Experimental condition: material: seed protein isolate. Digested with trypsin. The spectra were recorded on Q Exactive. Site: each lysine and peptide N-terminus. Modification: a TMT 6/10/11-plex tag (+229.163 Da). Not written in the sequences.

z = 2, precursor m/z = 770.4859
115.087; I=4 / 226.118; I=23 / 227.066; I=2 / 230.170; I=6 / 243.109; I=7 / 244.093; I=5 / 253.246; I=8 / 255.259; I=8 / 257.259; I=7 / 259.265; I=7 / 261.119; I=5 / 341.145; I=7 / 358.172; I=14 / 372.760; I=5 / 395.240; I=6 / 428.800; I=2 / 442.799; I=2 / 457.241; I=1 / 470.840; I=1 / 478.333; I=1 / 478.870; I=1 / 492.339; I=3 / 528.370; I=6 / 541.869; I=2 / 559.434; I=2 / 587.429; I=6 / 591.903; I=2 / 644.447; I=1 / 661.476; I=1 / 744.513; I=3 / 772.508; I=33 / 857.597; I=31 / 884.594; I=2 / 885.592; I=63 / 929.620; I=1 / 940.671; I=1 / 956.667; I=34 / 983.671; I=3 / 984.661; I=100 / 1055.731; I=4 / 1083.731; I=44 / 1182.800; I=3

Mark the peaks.
261.119,y2 +QN
358.172,y3 +P
457.241,y4 +V
587.429,b1 +K
644.447,b2 +G
772.508,b3 +Q
885.592,b4 +L
984.661,b5 +V
1083.731,b6 +V
1182.800,b7 +V
591.903,b7^2+
243.109,y2-18
244.093,y2-17
341.145,y3-17
559.434,a1
744.513,a3
857.597,a4
956.667,a5
1055.731,a6
226.118,int PQ
230.170,intact tag

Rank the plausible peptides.
KGQLVVVPQN
Assignment confidence: 99%
Not ruled out: none found

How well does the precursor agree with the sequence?
m/z (calc) = 770.4848; error = +1.5 ppm.

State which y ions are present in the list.
y2, y3 and y4.